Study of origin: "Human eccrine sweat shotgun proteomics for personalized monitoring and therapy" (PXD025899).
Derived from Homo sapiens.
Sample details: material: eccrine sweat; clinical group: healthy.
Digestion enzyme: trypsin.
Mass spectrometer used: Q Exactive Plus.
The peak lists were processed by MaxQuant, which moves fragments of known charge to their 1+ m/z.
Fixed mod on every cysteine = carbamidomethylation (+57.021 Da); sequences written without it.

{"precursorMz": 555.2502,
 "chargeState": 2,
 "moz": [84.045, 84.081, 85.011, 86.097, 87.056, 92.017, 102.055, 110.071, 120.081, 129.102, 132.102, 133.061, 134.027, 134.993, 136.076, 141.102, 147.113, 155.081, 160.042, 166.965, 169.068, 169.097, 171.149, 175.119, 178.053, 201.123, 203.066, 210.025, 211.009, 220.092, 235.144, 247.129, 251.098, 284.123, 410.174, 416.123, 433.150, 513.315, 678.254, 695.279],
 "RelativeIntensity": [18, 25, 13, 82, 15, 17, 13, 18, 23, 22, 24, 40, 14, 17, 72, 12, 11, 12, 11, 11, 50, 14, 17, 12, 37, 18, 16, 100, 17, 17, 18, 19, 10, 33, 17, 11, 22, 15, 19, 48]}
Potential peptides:
1. YVM[Oxidation]GNNPADL	0.70
Neutral mass: 1108.486 Da
Ions assigned:
132.102,y1
247.129,y2
410.174,b3
695.279,b6
678.254,b6-NH3
235.144,a2
284.123,internal-PAD
433.150,internal-M[Oxidation]GNN
86.097,imm(L/I)
87.056,imm(N)
136.076,imm(Y)